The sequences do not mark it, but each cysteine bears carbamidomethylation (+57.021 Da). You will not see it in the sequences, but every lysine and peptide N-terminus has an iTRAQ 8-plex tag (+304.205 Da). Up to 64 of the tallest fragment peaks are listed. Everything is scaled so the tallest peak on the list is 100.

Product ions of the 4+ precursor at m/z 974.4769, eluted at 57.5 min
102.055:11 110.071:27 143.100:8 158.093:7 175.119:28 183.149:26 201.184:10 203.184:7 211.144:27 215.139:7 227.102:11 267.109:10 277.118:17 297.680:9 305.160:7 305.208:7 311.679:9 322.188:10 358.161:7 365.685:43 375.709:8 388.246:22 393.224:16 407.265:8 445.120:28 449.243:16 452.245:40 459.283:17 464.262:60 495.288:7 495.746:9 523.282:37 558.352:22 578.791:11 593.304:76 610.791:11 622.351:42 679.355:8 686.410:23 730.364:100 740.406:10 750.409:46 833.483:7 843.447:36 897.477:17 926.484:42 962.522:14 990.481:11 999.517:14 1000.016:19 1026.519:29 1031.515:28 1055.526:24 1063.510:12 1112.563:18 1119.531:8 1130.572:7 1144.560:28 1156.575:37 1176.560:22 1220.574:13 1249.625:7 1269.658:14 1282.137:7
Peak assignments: imm(E) 102.055; imm(H) 110.071; y1-NH3 158.093; y1 175.119; int(PL-CO) 183.149; int(PL) 211.144; int(LT) 215.139; int(PE) 227.102; int(HE) 267.109; int(FE) 277.118; y2-NH3 305.160; whole tag 305.208; y2 322.188; int(LED) 358.161; y6^2+ 365.685; y3 393.224; b1 452.245; b2-CH4SO 459.283; y4 464.262; a2 495.288; b2 523.282; b3-CH4SO 558.352; y5 593.304; b3 622.351; b4-CH4SO 686.410; y6 730.364; b4 750.409; b5-CH4SO 833.483; y7 843.447; b5 897.477; b6-CH4SO 962.522; y17-H2O^2+ 990.481; b6 1026.519; b15^2+ 1055.526; b26^3+ 1144.560
Peptide: M[Oxidation]AVQFELEDLNMRPDPEPLLTEM[Dioxidation]IHEAAFR
Estimated confidence: 0.70
Not ruled out: M[Oxidation]AVQFELEDLNM[Dioxidation]RPDPEPLLTEMIHEAAFR [0.05]; another sequence or form [0.25]
Same sequence; the site is what is uncertain.
Neutral mass: 3893.878 Da

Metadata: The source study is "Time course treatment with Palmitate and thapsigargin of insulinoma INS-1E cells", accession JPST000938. The sample is from Rattus rattus. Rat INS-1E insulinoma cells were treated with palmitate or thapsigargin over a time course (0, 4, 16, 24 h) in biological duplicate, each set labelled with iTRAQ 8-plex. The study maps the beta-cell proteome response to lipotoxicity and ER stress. Sample details: material: INS-1E insulinoma cells; strain: INS-1E. The proteins were cleaved with trypsin. These are HCD spectra acquired on LTQ Orbitrap Velos.